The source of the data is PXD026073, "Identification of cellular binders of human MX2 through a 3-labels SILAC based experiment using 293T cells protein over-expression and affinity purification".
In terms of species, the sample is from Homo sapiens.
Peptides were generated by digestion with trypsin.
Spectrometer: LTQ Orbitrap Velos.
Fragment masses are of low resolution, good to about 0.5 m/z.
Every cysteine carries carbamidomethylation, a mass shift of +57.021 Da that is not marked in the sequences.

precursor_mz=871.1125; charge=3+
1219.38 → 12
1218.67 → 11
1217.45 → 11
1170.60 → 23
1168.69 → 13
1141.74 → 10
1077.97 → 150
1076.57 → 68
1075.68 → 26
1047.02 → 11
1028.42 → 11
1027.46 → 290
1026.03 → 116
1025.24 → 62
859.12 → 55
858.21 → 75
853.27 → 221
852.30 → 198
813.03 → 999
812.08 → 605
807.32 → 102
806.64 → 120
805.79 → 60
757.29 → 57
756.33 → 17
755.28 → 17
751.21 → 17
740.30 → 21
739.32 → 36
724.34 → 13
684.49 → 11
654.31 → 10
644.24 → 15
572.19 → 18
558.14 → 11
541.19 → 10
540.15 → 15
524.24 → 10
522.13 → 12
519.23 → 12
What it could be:
#1 SSPGQTPEEGAQALAEFAALHGPALR[Label:13C(6)] - 0.90
PTMs: a heavy SILAC label on R26
Formula: C107[13C]6H177N33O38
Theoretical neutral mass: 2610.3134 Da
Backbone bonds with an ion: 3 of 25
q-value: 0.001
Taxon: Homo sapiens
Neutral mass: 2610.316 Da
Order taken from the database: S1-Q5, P7-G22, P23-R26
What each peak is:
  1027.46 y20++
  1077.97 y21++
  1075.68 b22++
  807.32 y24-H2O+++